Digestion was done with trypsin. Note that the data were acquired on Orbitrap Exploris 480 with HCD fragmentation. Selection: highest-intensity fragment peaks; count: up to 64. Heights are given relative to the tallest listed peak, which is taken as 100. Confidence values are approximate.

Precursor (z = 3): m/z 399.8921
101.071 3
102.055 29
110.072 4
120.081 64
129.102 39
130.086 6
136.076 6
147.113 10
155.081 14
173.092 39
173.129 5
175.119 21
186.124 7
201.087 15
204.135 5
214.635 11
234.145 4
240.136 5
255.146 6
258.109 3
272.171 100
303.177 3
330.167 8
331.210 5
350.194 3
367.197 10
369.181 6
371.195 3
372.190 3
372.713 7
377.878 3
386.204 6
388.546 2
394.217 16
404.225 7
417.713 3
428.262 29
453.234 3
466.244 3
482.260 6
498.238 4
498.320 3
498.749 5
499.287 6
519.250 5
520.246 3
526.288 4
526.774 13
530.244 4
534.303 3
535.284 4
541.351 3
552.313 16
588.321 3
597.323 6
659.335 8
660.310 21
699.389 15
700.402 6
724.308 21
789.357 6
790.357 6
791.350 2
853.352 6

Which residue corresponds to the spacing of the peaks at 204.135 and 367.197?
For a gap of 163.062, the match is tyrosine (Y), with residue mass 163.063.

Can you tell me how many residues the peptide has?
The peptide is 10 residues long.

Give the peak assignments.
147.113 y1 +K, 204.135 y2 +G, 367.197 y3 +Y, 552.313 y5 +GK, 699.389 y6 +F, 350.194 y6^2, 535.284 y9^2 +QEI, 386.204 b3 +KQE, 499.287 b4 +I, 526.288 b9^2, 129.102 y1-18, 130.086 y1-17, 186.124 y2-18, 526.774 y9-17^2, 240.136 b2-17, 120.081 b2-18^2, 369.181 b3-17, 482.260 b4-17, 394.217 prec-17^3, 371.195 internal QEI, 101.071 Imm-Q, 102.055 Imm-E, 136.076 Imm-Y

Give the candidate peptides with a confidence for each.
KQEIFGKYGK
Confidence: very strong, 99%

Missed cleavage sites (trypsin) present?
2 missed, following K1 and K7.